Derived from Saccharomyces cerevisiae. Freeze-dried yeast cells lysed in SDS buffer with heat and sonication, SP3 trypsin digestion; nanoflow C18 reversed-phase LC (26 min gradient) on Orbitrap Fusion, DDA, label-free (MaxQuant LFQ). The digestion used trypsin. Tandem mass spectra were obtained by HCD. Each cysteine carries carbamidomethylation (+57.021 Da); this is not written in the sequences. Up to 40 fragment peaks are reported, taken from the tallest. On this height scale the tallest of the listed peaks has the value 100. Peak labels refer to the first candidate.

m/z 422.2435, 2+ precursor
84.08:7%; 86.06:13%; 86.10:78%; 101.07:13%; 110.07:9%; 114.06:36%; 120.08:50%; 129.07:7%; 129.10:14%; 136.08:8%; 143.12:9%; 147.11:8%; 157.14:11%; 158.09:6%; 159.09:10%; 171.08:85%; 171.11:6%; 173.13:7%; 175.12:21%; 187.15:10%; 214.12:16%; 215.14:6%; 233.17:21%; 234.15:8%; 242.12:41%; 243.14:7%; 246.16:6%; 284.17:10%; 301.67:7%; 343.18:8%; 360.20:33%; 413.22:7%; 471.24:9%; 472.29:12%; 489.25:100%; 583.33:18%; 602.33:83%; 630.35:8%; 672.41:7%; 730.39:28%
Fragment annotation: y1 +K (147.11); y2 +H (284.17); y3 +E (413.22); y5 +GL (583.33); y1-H2O (129.10); a2 (233.17); imm(K-NH3) (84.08); imm(L/I) (86.10); imm(H) (110.07); imm(F) (120.08)
Sequence: FLGLEHK (95%)
Modifications: none
Chemical formula: C40H62N10O10
Theoretical neutral mass: 842.4650 Da
Matched intensity: 26%
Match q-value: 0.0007
Protein: Eukaryotic translation initiation factor 5 (TIF5, P38431)
Location: 331-337
Taxon: Saccharomyces cerevisiae
Residues whose order the peaks leave open: F1-L2, G3-L4